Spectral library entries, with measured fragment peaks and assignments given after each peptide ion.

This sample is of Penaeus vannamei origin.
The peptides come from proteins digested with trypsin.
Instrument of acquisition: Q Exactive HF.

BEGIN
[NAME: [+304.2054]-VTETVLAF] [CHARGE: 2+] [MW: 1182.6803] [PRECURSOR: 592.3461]
605.314/999
834.485/630 "b5"
159.092/594
905.436/586
735.416/552 "b4"
166.086/526 "y1"
717.406/474 "b4-18"
404.279/357 "b1"
359.206/306
434.255/297
130.065/267
237.124/262 "y2"
816.478/246 "b5-18"
219.133/240
433.266/217
719.366/215
634.369/212 "b3"
362.228/206
565.293/198
132.102/190
791.389/180
279.170/177
947.571/169 "b6"
104.053/159
832.453/158
710.420/153
305.209/153
408.742/150
284.103/138
490.289/122
221.193/117
141.093/113
219.192/113
804.458/110
368.212/105
234.124/102
355.070/101
201.182/97
806.484/97 "a5"
145.100/96
185.129/95
173.129/89
163.111/87
203.184/83
187.087/82
505.325/81 "b2"
314.134/80
147.110/79
136.076/77
451.313/75
253.080/74
790.455/74
301.128/71
219.080/70
761.431/70
776.380/69
157.134/67
163.098/66
877.440/66
526.758/65
604.322/65
763.396/63
301.436/61
268.165/60
END
Est. probability: 99%

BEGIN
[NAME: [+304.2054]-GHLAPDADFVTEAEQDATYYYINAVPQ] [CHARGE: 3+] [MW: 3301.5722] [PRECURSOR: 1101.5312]
244.129/999 "y2"
147.076/256 "y1"
683.413/136 "b4"
1078.017/70 "b18-18^2"
227.102/69 "y2-17"
136.076/68 "Imm-Y"
612.375/65 "b3"
130.050/63 "y1-17"
541.283/57 "b8^2"
614.816/54 "b9^2"
499.291/48 "b2"
1000.978/46 "b16^2"
1327.693/42 "b10"
1081.555/39 "b8"
705.869/33 "b11-18^2"
895.495/30 "b6"
814.915/28 "b13^2"
664.352/27 "b10^2"
1036.497/26 "b17^2"
779.397/24 "b12^2"
327.133/23 "int. YY"
770.392/22 "b12-18^2"
1228.625/22 "b9"
879.439/22 "b14^2"
362.231/21 "b1"
1087.022/19 "b18^2"
943.467/19 "b15^2"
1557.792/18 "b12"
625.295/18
284.124/17 "int. APD"
462.236/17 "int. YINA"
253.079/17
1159.552/16 "b19-18^2"
399.150/16 "int. PDAD"
714.874/16 "b11^2"
228.134/15 "int. IN"
219.193/15
299.138/14 "int. YY-28"
299.172/14 "int. INA"
343.198/14 "y3"
600.819/14
201.182/13
599.342/13
397.207/13 "y4-17"
398.168/12
1069.503/12
1628.815/12 "b13"
1160.532/12
391.200/12 "int. YIN"
145.099/11
966.531/11 "b7"
584.379/11 "a3"
510.293/11
1069.014/11
471.297/10 "a2"
285.156/10 "int. NAV"
451.314/10
249.159/10
END
Est. probability: 99%

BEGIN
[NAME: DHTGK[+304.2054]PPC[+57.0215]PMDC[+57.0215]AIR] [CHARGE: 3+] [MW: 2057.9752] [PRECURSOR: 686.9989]
272.172/999
201.183/819
219.192/681
335.181/588
253.094/560 "b2"
175.119/442 "y1"
1216.528/426 "y10"
203.184/395
145.099/392
418.294/345
1067.624/342
305.209/341
862.391/290 "y7"
317.171/282
221.194/273
110.072/254 "Imm-H"
608.768/251 "y10^2"
143.101/250
147.110/246
519.271/240 "y4"
451.318/232
141.094/217
163.111/212
1068.614/210
600.355/198
413.228/195 "b5-18^2"
591.376/194 "int. TGK[+304.2054]"
506.786/194
422.233/192 "b5^2"
1119.478/186 "y9"
159.104/176
323.220/159
877.438/148
954.547/148
677.422/148
143.110/145
843.435/137
205.190/129
825.115/129
854.462/125
824.767/124
876.930/123
376.245/121
145.110/120
223.201/119
1066.638/113
149.117/108
855.476/108
225.098/106 "a2"
450.772/105
953.543/105
139.086/99
161.111/97
873.455/94
364.178/94
354.139/91 "b3"
363.175/90
532.338/89
236.066/89
1045.514/89
518.361/86
853.446/83
1151.616/83
523.353/82
END
Est. probability: 99%